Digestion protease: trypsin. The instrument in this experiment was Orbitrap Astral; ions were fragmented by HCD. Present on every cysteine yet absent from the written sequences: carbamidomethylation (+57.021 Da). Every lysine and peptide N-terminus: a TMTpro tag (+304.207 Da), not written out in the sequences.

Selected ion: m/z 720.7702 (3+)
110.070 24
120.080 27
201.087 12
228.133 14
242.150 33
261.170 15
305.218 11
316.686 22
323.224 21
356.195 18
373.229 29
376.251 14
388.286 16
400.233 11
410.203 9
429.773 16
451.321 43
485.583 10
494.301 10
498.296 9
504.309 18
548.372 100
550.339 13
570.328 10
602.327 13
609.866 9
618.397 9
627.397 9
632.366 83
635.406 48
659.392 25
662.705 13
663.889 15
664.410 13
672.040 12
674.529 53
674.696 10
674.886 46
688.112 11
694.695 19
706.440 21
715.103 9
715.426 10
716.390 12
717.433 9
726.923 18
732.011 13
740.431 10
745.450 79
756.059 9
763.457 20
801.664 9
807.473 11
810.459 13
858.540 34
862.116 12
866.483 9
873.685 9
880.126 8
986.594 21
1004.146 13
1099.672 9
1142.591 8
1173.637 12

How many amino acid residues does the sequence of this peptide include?
Its length is 14 residues.

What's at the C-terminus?
K, that is, lysine.

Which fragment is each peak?
y1 +K = 451.321, y2 +P = 548.372, y3 +S = 635.406, y4 +A = 706.440, b1 +A = 376.251, b2 +Q = 504.309, b3 +Q = 632.366, b4 +I = 745.450, b5 +I = 858.540, b6 +Q = 986.594, b7 +L = 1099.672, prec-17^3 = 715.103, int(QLN) = 356.195

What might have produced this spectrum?
AQQIIQLNIQASPK - 0.99

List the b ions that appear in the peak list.
b1, b2, b3, b4, b5, b6 and b7.

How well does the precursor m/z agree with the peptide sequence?
Taking 720.7714 as the calculated m/z, the error equals -1.6 ppm.

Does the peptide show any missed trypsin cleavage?
It has none.

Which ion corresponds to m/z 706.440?
The peak at m/z 706.440 is y4: the last 4 residues (ASPK), charge 1+.